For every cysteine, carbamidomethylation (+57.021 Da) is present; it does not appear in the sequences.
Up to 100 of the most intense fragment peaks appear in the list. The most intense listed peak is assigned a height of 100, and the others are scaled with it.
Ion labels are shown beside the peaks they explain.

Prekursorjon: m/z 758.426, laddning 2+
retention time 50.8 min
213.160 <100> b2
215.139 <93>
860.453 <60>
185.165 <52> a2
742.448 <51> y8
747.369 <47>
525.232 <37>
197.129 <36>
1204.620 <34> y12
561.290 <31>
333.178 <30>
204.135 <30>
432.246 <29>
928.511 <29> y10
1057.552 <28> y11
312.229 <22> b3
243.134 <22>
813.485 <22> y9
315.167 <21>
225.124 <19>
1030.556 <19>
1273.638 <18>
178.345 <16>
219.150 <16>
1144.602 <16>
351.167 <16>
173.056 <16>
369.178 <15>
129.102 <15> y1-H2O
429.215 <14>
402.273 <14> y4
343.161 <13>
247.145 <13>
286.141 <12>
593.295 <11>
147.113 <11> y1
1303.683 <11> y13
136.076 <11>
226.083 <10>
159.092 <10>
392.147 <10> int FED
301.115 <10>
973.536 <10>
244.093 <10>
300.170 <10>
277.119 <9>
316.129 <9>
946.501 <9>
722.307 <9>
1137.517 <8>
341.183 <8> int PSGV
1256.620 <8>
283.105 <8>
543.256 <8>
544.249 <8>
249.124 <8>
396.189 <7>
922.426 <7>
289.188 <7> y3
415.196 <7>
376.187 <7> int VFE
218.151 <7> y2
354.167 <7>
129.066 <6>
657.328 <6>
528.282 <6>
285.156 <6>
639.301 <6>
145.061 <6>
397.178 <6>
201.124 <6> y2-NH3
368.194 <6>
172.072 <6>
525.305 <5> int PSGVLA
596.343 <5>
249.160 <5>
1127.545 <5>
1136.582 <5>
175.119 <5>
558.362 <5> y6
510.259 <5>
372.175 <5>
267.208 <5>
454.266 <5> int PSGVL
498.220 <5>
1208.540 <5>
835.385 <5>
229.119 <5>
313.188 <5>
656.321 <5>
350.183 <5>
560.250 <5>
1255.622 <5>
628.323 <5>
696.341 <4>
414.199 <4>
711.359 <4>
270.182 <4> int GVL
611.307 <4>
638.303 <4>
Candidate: VLVFEDAPSGVLAAK - confident, 99%
Mods: none
Molecular formula: C70H114N16O21
Intensity explained: 31%
Bonds covered: 11 of 14
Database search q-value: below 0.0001
Order taken from the database: V1-L2, P8-S9, G10-V11
Another precursor seems to contribute: EIENGILWEVEGK, 2+, precursor 758.39. Ions: 204.135 is y2, 243.134 is b2, 333.178 is y3, 372.175 is b3, 432.246 is y4, 561.290 is y5, 747.369 is y6, 860.453 is y7, 973.536 is y8, 1030.556 is y9, 1144.602 is y10, 1273.638 is y11

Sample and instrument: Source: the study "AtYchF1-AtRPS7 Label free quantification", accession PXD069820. Sample from Arabidopsis thaliana. Enzymatic digestion was performed using trypsin. Fragment spectra were generated by HCD and measured on Orbitrap Fusion Lumos.